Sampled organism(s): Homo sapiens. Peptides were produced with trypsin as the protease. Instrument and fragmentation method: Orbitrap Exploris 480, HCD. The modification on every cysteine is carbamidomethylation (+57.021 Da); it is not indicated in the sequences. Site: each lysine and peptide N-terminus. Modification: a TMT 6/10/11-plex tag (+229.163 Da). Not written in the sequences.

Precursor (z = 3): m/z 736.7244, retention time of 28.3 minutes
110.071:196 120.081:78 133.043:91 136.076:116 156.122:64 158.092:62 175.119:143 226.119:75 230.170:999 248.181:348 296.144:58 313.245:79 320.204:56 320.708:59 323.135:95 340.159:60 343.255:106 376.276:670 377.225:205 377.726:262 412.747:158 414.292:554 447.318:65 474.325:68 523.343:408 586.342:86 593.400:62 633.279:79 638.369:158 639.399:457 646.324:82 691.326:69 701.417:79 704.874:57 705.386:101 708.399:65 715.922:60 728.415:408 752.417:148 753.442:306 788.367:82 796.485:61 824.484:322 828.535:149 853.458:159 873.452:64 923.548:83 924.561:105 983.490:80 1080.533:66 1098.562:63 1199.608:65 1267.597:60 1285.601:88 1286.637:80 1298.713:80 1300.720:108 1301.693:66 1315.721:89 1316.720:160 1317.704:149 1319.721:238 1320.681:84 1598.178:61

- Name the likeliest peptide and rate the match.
  LAPQNAVSSEETNDFK
Reliability: 99%

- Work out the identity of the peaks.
  376.28 y1, 523.34 y2, 638.37 y3, 752.42 y4, 853.46 y5, 1285.60 y9, 343.26 b1, 414.29 b2, 639.40 b4, 753.44 b5, 824.48 b6, 923.55 b7, 1267.60 y9-H2O, 796.49 a6, 340.16 internal-PQN, 120.08 immonium F, 230.17 intact tag

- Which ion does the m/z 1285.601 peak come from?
  m/z 1285.601 is identified as y9, representing the last 9 residues (SSEETNDFK), charge 1+.

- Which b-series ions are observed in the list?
  b1, b2, b4, b5, b6 and b7.